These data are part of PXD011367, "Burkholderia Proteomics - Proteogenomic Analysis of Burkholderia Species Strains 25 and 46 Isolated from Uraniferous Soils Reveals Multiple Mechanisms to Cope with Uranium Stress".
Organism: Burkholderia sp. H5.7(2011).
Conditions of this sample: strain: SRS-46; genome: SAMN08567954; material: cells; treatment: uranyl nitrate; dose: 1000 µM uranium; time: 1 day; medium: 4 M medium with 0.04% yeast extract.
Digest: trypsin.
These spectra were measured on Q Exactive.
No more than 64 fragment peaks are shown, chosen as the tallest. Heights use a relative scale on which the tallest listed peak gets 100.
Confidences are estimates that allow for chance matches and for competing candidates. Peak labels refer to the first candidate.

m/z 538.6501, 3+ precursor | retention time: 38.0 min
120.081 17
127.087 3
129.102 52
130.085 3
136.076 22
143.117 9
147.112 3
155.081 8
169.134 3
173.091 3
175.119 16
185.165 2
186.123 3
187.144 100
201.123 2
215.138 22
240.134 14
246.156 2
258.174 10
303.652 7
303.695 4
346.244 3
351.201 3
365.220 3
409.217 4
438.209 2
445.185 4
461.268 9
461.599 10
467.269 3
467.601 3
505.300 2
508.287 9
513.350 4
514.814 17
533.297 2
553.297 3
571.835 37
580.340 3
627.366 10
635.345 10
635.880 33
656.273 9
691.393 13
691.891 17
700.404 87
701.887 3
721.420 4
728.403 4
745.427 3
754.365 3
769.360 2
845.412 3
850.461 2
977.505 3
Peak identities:
| m/z | ion |
|---|---|
| 175.119 | y1 +R |
| 246.156 | y2 +A |
| 258.174 | y4^2+ +LR |
| 745.427 | y6 +TE |
| 514.814 | y9^2+ +GLL |
| 571.835 | y10^2+ +N |
| 635.880 | y11^2+ +K |
| 700.404 | y12^2+ +E |
| 467.269 | y12^3+ |
| 215.138 | b2 +TI |
| 728.403 | y6-NH3 |
| 691.393 | y12-H2O^2+ |
| 691.891 | y12-NH3^2+ |
| 187.144 | a2 |
| 467.601 | y12^3+ isotope |
Candidate: TIEKNGLLTELRAR
Match confidence: 99%
Close rivals: none
Modified residues: none | Chemical formula: C69H124N22O22 | Precursor error: +1.5 ppm | Matched intensity: 58% | Bond coverage: 8 of 13 | Precursor neutral mass: 1612.928 Da | Residues the ladder does not order: T1-I2, G6-L8, T9-E10, L11-R12